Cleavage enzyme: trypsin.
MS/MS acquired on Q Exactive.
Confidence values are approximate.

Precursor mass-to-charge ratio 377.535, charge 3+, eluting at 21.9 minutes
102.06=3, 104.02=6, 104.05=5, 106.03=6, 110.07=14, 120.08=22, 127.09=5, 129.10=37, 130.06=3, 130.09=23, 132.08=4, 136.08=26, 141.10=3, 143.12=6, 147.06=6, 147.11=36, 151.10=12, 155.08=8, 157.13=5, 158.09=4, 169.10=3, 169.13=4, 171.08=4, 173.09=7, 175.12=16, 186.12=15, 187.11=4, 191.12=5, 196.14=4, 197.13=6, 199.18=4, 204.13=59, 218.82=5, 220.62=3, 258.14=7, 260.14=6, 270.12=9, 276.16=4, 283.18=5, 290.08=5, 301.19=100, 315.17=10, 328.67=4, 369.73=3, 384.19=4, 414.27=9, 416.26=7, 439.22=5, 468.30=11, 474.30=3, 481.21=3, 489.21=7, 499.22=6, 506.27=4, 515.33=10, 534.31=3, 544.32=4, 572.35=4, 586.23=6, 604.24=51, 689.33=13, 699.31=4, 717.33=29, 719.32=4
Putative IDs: {"KGEC[Propionamide]DLIPGK": 0.99}
Modified residues: propionamide on C4
Formula: C48H83N13O16S
Calculated monoisotopic mass: 1129.5801 Da
Backbone bonds with an ion: 8 of 9
Order taken from the database: K1-G2
Peak labels: 301.19 is y3; 204.13 is y2; 604.24 is b5; 129.10 is y1-18; 147.11 is y1; 717.33 is b6; 130.09 is y1-17; 186.12 is b2; 689.33 is a6; 151.10 is y3^2+; 315.17 is b3; 414.27 is y4; 155.08 is int. PG; 489.21 is b4; 586.23 is b5-18; 127.09 is int. PG-28; 283.18 is y3-18; 290.08 is int. C[Propionamide]D; 187.11 is y2-17; 699.31 is b6-18; 169.10 is b2-17; 102.06 is imm(E)